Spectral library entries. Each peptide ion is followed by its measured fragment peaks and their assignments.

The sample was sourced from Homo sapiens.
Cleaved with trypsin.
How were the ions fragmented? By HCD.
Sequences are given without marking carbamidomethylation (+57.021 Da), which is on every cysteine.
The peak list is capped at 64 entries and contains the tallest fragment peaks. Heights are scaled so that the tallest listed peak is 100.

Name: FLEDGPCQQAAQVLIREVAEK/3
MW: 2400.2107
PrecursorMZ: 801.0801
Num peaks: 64
187.108 20
212.104 13
226.118 7
233.165 100 a2
240.098 8
244.130 15
244.165 6
257.124 7 int(QQ)
258.146 7 y2-H2O
261.160 46 b2
276.156 7 y2
325.188 8
343.199 29
446.263 12 y4
505.230 8 b4
569.229 13
614.326 16
627.336 7
663.889 8 y12²⁺
664.387 15
715.737 7
719.393 17
727.925 16 y13²⁺
731.406 24 y6
737.422 7
761.027 21
783.439 7 y14-NH3²⁺
784.418 7
791.951 14 y14²⁺
792.442 16
834.466 13
856.927 38
872.472 8
880.435 7
909.592 7
912.456 6
920.497 45 y16²⁺
932.475 6
937.579 19
941.003 14
949.003 79 y17²⁺
957.569 18 y8
961.508 21
967.010 8
987.504 7
990.506 12
994.551 19
997.515 7 y18-H2O²⁺
1006.518 49 y18²⁺
1007.020 69 y18²⁺ isotope
1027.519 26
1028.510 26
1062.036 19 y19-H2O²⁺
1062.523 34 y19-NH3²⁺
1071.039 65 y19²⁺
1127.586 7 y20²⁺
1133.559 7
1140.588 17
1184.709 7 y10
1255.724 14 y11
1256.738 15 y11 isotope
1258.636 7
1326.781 16 y12
1455.838 12
Reliability: 99%